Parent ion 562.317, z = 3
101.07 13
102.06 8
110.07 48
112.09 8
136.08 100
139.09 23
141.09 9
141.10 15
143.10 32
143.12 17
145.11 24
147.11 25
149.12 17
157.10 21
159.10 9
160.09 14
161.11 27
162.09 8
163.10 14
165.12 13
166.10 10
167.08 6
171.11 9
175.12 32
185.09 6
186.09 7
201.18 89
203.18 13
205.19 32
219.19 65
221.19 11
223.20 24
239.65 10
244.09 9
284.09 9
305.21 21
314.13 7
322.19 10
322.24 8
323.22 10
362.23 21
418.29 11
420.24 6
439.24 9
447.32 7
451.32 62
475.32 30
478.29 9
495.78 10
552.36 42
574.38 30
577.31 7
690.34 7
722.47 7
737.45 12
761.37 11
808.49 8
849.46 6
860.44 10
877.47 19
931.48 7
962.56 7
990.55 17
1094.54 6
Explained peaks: 175.12: y1 +R, 322.19: y2 +F, 478.29: y3 +R, 239.65: y3^2, 877.47: y7, 439.24: y7^2, 362.23: b1 +(+304.21)-G, 475.32: b2 +I, 574.38: b3 +V, 737.45: b4 +Y, 808.49: b5 +A, 690.34: y5-NH3, 761.37: y6-NH3, 860.44: y7-NH3, 931.48: y8-NH3, 1094.54: y9-NH3, 447.32: a2, 112.09: imm(R-NH3), 136.08: imm(Y)
Likeliest peptide: (+304.21)-GIVYAVANDRFR (99%)
Calculated monoisotopic mass: 1683.9363 Da
Matched intensity: 29%
Order not fixed by the main ion series: V6-D9

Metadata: The sample was prepared from Acanthochromis polyacanthus. Sample conditions: material: whole brain; time: juvenile, 5 weeks old; extract: protein, tryptic peptides, SCX fractionated; mixed channels: control and elevated CO2 (short-term, long-term, inter-generational) for sensitive and tolerant parental phenotypes. Proteins were subjected to digestion with trypsin. Acquisition was done on Q Exactive HF.